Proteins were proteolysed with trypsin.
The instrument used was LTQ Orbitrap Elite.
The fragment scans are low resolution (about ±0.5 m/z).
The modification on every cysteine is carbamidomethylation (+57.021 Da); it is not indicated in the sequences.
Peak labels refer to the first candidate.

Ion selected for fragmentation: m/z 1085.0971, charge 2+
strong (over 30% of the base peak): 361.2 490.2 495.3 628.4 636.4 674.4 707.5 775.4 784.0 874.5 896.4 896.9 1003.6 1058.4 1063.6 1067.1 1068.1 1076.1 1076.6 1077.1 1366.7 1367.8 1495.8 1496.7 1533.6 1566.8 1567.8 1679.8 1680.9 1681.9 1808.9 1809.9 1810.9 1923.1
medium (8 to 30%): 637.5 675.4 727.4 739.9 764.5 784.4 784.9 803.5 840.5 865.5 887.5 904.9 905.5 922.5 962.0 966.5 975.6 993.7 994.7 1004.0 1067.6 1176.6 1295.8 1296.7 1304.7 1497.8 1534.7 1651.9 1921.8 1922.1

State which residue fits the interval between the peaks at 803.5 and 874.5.
That is a gap of 71.0, so it matches alanine (A) (residue mass 71.0).

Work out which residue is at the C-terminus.
K (lysine).

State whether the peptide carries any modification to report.
No modifications to list.

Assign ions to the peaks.
361.2 (y3); 490.2 (y4); 495.3 (a5); 636.4 (b6); 637.5 (b6 13C); 674.4 (y6); 675.4 (y6 13C); 707.5 (b7); 764.5 (b8); 784.0 (b17++); 803.5 (y7); 840.5 (b18++); 865.5 (b9); 874.5 (y8); 904.9 (b19++); 905.5 (b10-NH3); 922.5 (b10); 975.6 (y9); 993.7 (b11); 994.7 (b11 13C); 1076.1 (prec-H2O++); 1176.6 (y11 or b13-H2O); 1295.8 (b14); 1304.7 (y13); 1366.7 (b15); 1367.8 (b15 13C); 1495.8 (b16); 1496.7 (b16 13C); 1533.6 (y16); 1534.7 (y16 13C); 1566.8 (b17); 1651.9 (a18); 1679.8 (b18); 1680.9 (b18 13C); 1808.9 (b19); 1809.9 (b19 13C); 1922.1 (b20)

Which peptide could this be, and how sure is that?
GRIPVIAGTGANSTAEAIELTK
Assignment confidence: 0.99

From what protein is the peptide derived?
4-hydroxy-tetrahydrodipicolinate synthase (dapA, A0A1E7YVX1), residues 69 to 90.